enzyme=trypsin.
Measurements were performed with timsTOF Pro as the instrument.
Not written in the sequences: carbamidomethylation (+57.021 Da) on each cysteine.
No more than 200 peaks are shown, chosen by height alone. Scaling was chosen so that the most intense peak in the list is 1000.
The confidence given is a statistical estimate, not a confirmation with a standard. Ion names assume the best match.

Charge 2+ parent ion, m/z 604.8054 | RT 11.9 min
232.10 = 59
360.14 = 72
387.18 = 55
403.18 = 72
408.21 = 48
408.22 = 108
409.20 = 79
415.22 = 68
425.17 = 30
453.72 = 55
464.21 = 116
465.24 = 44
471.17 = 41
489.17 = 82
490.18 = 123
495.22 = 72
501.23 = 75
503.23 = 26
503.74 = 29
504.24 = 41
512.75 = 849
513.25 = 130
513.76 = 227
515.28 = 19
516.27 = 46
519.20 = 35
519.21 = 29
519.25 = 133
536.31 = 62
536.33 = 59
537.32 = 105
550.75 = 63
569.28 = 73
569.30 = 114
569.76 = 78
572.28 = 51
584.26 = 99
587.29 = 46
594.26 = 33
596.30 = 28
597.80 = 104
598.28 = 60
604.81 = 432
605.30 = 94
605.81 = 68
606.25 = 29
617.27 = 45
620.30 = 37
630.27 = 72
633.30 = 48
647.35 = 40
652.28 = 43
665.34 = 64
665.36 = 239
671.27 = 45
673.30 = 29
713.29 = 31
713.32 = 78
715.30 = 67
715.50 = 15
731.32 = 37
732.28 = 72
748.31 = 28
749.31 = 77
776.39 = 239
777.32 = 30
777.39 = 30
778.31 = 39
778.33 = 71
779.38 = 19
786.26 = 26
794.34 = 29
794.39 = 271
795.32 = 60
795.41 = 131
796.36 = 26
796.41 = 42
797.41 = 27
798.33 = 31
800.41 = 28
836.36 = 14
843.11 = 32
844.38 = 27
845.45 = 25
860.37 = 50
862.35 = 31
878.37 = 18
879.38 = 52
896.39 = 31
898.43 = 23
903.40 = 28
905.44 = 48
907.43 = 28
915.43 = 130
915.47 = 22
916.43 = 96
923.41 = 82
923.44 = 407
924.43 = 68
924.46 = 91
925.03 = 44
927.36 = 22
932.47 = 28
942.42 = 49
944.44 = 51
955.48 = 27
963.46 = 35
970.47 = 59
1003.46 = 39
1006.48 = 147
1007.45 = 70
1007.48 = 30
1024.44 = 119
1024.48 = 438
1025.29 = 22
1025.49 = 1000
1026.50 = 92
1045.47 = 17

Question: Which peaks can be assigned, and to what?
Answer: 408.22 (y3+) | 536.33 (y4+) | 665.36 (y5+) | 794.39 (y6+) | 923.44 (y7+) | 1024.48 (y8+) | 512.75 (y8++) | 569.30 (y9++) | 415.22 (b4+) | 673.30 (b6+) | 915.43 (b8+) | 647.35 (y5-H2O+) | 776.39 (y6-H2O+) | 905.44 (y7-H2O+) | 453.72 (y7-NH3++) | 1006.48 (y8-H2O+) | 1007.45 (y8-NH3+) | 503.74 (y8-H2O++) | 504.24 (y8-NH3++) | 898.43 (b8-NH3+) | 1045.47 (b9-NH3+) | 596.30 (precursor-NH3++) | 604.81 (precursor++) | 360.14 (internal TEE) | 387.18 (internal EEK) | 501.23 (internal EEKN) | 513.25 (y8++ iso1) | 777.39 (y6-H2O+ iso1) | 916.43 (b8+ iso1) | 1007.48 (y8-H2O+ iso1)

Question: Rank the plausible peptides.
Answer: AITEEEKNFK (almost certain)

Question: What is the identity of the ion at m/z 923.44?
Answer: m/z 923.44 = y7+; the last 7 residues (EEEKNFK), charge 1+.